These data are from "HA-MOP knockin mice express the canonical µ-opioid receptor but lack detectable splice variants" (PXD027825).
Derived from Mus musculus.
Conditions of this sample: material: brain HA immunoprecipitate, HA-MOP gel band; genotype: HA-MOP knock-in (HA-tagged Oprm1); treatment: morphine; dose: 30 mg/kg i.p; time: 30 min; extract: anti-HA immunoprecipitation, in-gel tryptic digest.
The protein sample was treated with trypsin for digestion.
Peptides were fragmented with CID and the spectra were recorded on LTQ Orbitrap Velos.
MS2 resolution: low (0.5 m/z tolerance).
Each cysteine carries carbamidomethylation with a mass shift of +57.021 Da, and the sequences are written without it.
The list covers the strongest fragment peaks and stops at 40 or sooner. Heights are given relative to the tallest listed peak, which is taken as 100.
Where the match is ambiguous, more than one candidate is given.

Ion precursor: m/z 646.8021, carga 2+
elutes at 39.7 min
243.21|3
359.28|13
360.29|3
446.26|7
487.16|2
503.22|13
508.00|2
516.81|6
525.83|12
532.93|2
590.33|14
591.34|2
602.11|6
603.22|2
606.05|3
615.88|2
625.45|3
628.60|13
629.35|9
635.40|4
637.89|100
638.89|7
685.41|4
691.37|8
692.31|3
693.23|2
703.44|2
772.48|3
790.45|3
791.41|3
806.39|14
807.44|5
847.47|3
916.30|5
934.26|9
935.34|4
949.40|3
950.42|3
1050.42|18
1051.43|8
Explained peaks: 359.28: y3+; 446.26: y4+; 503.22: y5+; 590.33: y6+; 691.37: y7+; 806.39: y8+; 949.40: y9+; 1050.42: y10+; 525.83: y10++; 243.21: b2+; 487.16: b4+; 602.11: b5+; 703.44: b6+; 790.45: b7+; 847.47: b8+; 934.26: b9+; 685.41: b6-H2O+; 772.48: b7-H2O+; 916.30: b9-H2O+; 637.89: prec-H2O++; 360.29: y3+ iso1; 591.34: y6+ iso1; 603.22: b5+ iso1; 692.31: y7+ iso1; 807.44: y8+ iso1; 935.34: b9+ iso1; 1051.43: y10+ iso1
Match: LETE[+14.0157]DTSGSPSR
Assignment confidence: 0.85
PTMs: methylation on E4
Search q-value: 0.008
Order not shown by the fragments: L1-E2, P10-R12